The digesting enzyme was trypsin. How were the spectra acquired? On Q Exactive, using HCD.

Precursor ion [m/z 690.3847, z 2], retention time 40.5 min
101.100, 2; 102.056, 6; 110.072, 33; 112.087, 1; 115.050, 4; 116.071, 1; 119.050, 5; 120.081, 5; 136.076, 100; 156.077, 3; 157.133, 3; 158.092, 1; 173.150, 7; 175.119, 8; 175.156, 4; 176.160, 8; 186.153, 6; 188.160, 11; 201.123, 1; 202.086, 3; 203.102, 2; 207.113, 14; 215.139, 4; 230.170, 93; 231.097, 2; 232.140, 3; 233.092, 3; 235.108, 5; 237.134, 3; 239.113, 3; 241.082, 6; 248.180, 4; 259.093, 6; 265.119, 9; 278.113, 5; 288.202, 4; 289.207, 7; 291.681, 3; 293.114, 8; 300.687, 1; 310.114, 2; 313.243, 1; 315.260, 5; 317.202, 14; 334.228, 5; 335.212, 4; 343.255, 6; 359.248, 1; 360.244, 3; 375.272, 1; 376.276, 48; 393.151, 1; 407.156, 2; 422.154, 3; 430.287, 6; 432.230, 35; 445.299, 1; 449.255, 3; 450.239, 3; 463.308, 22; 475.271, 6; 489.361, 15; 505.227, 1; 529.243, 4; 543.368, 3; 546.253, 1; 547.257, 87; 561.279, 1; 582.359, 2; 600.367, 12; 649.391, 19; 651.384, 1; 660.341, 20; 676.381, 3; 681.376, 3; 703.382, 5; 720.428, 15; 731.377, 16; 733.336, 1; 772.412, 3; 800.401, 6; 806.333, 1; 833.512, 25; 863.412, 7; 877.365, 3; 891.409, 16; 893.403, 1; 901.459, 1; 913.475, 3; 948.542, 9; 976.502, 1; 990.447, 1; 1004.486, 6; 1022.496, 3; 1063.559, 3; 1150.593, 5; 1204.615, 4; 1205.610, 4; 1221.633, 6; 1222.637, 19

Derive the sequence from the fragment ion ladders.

The neutral mass of the precursor (m/z 690.3847, 2+) is 1378.755 Da.

The y series goes from the C-terminus, and its starting value is water plus a proton (19.018):
y1 376.276: +357.258 = K(+229.16)
y2 489.361: +113.085 = L/I
y3 649.391: +160.030 = C(+57.02)
y4 720.428: +71.037 = A
y5 833.512: +113.084 = L/I
y6 948.542: +115.030 = D
y7 1063.559: +115.017 = D
Whole peptide (MH+) minus the last y ion: 316.20 = S with the terminal +229.16

From a start of one proton (1.007), the b ions read from the N-terminal end:
b1 317.202: +316.195 = S with the terminal +229.16
b2 432.230: +115.028 = D
b3 547.257: +115.027 = D
b4 660.341: +113.084 = L/I
b5 731.377: +71.036 = A
b6 891.409: +160.032 = C(+57.02)
b7 1004.486: +113.077 = L/I
Last b ion to MH+ minus water: 357.27 = K(+229.16)

Answer: the peptide is [TMT6plex]-SDDLAC[Carbamidomethyl]LK[TMT6plex], with calculated mass 1378.753 Da. The ladders do not distinguish L from I.

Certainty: near certain
What each peak is: 230.170 -> tag ion | 289.207 -> a1 | 317.202 -> b1 | 359.248 -> y1-NH3 | 376.276 -> y1 | 432.230 -> b2 | 489.361 -> y2 | 529.243 -> b3-H2O | 547.257 -> b3 | 649.391 -> y3 | 660.341 -> b4 | 681.376 -> precursor-H2O^2 | 703.382 -> a5 | 720.428 -> y4 | 731.377 -> b5 | 833.512 -> y5 | 863.412 -> a6 | 891.409 -> b6 | 948.542 -> y6 | 976.502 -> a7 | 1004.486 -> b7 | 1063.559 -> y7